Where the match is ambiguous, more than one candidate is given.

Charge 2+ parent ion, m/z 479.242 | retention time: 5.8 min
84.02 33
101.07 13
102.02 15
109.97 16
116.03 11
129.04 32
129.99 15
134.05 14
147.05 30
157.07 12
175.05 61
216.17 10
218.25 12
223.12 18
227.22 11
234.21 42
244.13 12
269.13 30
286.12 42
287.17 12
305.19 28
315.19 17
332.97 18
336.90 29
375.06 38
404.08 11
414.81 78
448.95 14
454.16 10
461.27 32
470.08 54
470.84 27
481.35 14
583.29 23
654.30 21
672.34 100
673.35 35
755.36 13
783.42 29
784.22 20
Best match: ERPAEAER
Chance of being right: 0.99
Elemental formula: C38H64N14O15 | Calculated mass: 956.4676 Da | Share of listed intensity explained: 56% | Backbone bonds with an ion: 6 of 7 | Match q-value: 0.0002 | Protein match: Guanine nucleotide exchange factor VAV2 (VAV2, P52735) | Location: 699-706 | Organism: Homo sapiens | Stretches of unproven order: P3-A4
Matched peaks: 175.05 y(1) | 375.06 y(3) | 672.34 y(6) | 336.90 y(6)++ | 414.81 y(7)++ | 286.12 b(2) | 454.16 b(4) | 583.29 b(5) | 654.30 b(6) | 783.42 b(7) | 157.07 y(1)-H2O | 269.13 b(2)-NH3 | 102.02 a(1) | 755.36 a(7) | 470.08 parent-H2O++ | 673.35 y(6) isotope

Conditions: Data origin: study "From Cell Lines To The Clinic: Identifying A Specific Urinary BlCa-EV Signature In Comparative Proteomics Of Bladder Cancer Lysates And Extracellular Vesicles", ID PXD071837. The material is from Homo sapiens. The peptides come from proteins digested with trypsin. Which instrument and fragmentation? Orbitrap Eclipse and HCD. Fragment m/z values are accurate only to about 0.5.